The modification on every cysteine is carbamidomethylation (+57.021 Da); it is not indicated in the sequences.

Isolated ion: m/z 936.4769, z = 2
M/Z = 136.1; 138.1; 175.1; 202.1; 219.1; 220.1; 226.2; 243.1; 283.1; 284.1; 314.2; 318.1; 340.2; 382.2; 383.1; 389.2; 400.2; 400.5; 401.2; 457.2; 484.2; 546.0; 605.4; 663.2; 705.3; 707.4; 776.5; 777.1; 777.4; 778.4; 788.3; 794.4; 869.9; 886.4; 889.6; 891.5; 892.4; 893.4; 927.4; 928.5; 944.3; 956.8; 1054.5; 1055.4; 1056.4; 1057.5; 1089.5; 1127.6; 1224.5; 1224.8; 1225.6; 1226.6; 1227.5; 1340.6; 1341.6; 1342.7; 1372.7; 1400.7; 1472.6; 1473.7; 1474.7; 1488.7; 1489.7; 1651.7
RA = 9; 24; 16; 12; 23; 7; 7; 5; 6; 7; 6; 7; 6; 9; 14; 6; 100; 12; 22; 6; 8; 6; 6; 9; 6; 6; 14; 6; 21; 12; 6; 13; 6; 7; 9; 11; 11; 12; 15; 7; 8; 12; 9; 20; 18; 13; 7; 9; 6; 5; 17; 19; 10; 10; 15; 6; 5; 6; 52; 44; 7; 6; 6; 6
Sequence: STIAELIEETNRDPQR (0.90)
Chemical formula: C77H130N24O30
Calculated monoisotopic mass: 1870.9385 Da
Precursor error: +0.4 ppm
Bonds covered: 4 of 15
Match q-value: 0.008
Source protein: Cyanophycin synthetase (Tery_1965, Q113V7)
Residues the ladder does not order: T2-E9, T10-D13, P14-Q15
What each peak is: 175.1 y1 | 400.2 y3 | 886.4 y7 | 893.4 y15++ | 1472.6 b13 | 382.2 y3-H2O | 383.1 y3-NH3 | 1127.6 y9-NH3 | 284.1 b3-H2O | 484.2 b5-H2O | 1340.6 b12-NH3 | 927.4 prec-H2O++ | 1473.7 b13 13C

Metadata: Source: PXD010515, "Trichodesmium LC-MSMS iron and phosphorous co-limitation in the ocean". The sample was sourced from Trichodesmium erythraeum IMS101. The sample: strain: IMS101. Digestion was done with trypsin. Data acquired on Orbitrap Fusion. Fragments were measured at unit resolution, so match them within 0.5 m/z.